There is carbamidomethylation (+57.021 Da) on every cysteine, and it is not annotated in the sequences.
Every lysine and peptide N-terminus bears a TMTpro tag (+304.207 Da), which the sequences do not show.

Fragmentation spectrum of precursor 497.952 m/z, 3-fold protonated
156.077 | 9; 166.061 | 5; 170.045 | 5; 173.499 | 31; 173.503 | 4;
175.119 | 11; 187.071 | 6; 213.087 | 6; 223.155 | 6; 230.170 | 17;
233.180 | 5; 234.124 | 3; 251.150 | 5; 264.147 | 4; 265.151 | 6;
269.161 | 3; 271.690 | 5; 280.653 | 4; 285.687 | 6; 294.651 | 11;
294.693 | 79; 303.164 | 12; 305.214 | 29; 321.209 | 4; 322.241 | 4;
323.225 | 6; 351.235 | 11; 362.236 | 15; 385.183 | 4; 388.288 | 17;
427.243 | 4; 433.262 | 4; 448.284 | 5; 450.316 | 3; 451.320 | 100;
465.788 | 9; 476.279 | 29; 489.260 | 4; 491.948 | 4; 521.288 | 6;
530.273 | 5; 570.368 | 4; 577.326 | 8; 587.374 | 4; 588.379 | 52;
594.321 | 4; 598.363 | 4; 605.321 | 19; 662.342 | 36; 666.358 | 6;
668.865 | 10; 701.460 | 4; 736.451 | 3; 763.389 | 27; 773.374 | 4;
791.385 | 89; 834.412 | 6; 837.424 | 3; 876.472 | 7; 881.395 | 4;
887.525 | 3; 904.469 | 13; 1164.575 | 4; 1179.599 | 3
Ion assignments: [(451.32, "y1"), (588.38, "y2"), (294.69, "y2++"), (701.46, "y3"), (351.24, "y3++"), (887.53, "y5"), (362.24, "b1"), (476.28, "b2"), (605.32, "b3"), (662.34, "b4"), (791.39, "b5"), (904.47, "b6"), (570.37, "y2-H2O"), (773.37, "b5-H2O"), (448.28, "a2"), (577.33, "a3"), (763.39, "a5"), (876.47, "a6"), (491.95, "p-H2O+++"), (187.07, "int EG"), (223.16, "int IH-CO"), (251.15, "int IH"), (305.21, "whole tag")]
Rank 1: GNEGEIHK (confident, 99%)
Elemental formula: C52[13C]14H108N14[15N]4O20
Calculated mass: 1490.8338 Da
Species: Rattus norvegicus
Residues whose order the peaks leave open: none

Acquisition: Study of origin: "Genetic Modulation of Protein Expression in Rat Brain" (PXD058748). Source organism: Rattus norvegicus. Recorded for this sample: material: whole brain. Digested with trypsin. Fragmentation was carried out by HCD, with Orbitrap Fusion as the instrument.